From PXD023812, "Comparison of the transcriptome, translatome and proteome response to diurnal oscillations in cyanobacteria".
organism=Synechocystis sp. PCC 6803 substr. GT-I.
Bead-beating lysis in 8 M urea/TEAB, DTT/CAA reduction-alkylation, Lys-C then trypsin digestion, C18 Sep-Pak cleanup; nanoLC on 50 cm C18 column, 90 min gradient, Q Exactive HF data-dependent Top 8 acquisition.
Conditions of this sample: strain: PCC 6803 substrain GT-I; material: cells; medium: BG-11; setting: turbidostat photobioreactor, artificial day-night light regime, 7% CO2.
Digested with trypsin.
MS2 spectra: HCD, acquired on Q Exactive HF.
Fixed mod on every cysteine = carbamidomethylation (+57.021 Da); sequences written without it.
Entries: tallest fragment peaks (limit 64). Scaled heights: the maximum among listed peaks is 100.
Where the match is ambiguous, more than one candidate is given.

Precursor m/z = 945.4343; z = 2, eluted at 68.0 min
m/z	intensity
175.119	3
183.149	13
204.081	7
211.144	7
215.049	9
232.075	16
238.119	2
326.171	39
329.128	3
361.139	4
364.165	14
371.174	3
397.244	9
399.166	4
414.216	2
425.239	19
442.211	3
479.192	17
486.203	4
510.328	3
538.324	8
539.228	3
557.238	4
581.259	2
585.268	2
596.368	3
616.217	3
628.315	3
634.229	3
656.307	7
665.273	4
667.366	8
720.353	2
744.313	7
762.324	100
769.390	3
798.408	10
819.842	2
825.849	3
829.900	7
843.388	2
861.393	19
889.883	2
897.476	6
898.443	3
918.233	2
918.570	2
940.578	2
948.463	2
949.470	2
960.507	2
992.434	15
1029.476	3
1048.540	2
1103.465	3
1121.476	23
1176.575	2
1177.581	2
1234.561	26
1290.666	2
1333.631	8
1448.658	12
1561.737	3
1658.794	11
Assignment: ACPLDVLEMVPWDGCK
Posterior probability: 99%
Close rivals: -
Elemental formula: C82H128N20O25S3; Calculated mass: 1888.8522 Da; Precursor mass error: +1.0 ppm; Backbone bonds with an ion: 12 of 15; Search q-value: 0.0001; Protein's organism: Synechocystis sp.
Assigned peaks: int(PL-CO) (183.149); a2 (204.081); int(PL) (211.144); b2 (232.075); int(PLD) (326.171); b3 (329.128); y3 (364.165); int(CPL) (371.174); int(PWD) (399.166); a4 (414.216); int(PLDV) (425.239); b4 (442.211); y4 (479.192); int(CPLD) (486.203); int(PLDVL) (538.324); b5-H2O (539.228); b5 (557.238); int(PWDGC) (616.217); a6 (628.315); b6 (656.307); y5 (665.273); int(PLDVLE) (667.366); y6-H2O (744.313); y6 (762.324); b7 (769.390); y14++ (829.900); y7-H2O (843.388); y7 (861.393); b8 (898.443); y8 (992.434); b9 (1029.476); y9-H2O (1103.465); y9 (1121.476); y10 (1234.561); y11 (1333.631); y12 (1448.658); y13 (1561.737); y14 (1658.794)